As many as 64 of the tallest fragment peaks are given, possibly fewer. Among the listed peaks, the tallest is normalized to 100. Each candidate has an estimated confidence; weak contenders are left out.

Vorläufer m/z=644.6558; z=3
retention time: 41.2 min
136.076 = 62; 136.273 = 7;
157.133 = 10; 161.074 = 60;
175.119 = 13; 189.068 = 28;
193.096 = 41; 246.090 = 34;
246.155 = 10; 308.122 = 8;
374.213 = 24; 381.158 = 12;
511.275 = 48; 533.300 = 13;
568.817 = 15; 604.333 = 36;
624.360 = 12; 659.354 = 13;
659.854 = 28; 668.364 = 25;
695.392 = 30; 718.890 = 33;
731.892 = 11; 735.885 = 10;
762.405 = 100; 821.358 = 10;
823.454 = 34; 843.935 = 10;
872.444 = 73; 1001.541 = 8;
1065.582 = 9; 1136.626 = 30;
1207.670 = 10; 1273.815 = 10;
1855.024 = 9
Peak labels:
175.119 y1 +R
246.155 y2 +A
374.213 y3 +Q
511.275 y4 +H
624.360 y5 +L
695.392 y6 +A
823.454 y7 +Q
1065.582 y8 +K[GG]
533.300 y8^2
1136.626 y9 +A
568.817 y9^2
1207.670 y10 +A
604.333 y10^2
668.364 y11^2 +Q
718.890 y12^2 +T
762.405 y13^2 +S
843.935 y14^2 +Y
872.444 y15^2 +G
189.068 b2 +GM
246.090 b3 +G
659.854 y11-NH3^2
161.074 a2
308.122 internal GYS
136.076 Imm-Y
Sequence: GMGYSTQAAK[GG]QALHQAR
Certainty: 99%
Chemical formula: C80H130N28O26S | Precursor error: +1.2 ppm | Matched intensity: 84% | Bond coverage: 15 of 16 | Protein: NEDD8 ultimate buster 1 (Nub1, P54729) | Protein positions: 440-456 | Species: Mus musculus | Order taken from the database: G1-M2

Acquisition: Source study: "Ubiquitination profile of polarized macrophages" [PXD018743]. Species sampled: Mus musculus. Conditions of this sample: material: macrophages; treatment: interleukin-4; extract: K-ε-GG ubiquitin remnant peptide enrichment. The peptides result from digestion with trypsin. Fragmentation was carried out by HCD, with Q Exactive as the instrument.